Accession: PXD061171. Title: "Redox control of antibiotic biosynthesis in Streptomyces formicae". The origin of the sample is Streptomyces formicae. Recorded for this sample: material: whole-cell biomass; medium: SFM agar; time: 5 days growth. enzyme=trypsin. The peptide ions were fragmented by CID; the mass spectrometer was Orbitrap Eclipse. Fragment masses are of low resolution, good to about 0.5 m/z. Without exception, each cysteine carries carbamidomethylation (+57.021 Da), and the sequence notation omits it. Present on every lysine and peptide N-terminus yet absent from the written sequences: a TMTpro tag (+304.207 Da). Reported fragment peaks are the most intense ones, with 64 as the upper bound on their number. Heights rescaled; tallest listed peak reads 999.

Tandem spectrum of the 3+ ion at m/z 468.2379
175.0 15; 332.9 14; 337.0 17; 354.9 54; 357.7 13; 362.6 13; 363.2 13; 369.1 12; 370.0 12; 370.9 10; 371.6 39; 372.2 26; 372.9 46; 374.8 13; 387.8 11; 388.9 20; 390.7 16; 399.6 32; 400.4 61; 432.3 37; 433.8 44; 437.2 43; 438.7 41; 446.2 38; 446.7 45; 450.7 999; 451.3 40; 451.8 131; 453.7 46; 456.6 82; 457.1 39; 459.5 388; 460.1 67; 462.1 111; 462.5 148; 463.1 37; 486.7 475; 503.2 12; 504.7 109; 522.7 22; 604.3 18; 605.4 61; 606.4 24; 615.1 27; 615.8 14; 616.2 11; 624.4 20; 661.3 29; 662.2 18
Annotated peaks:
y4	432.3
y7 +GTA	661.3
y8²⁺ +H	399.6
b4	605.4
b7²⁺ +HGT	450.7
b8²⁺ +A	486.7
p-H2O³⁺	462.5
b4 isotope	606.4
Proposed sequence: GGADHGTAAADR
Est. probability: 99%
Molecular formula: C50[13C]7H92N18[15N]2O21
Explained intensity: 50%
Backbone bonds with an ion: 4 of 11
Protein's organism: Streptomyces formicae
Precursor neutral mass: 1401.692 Da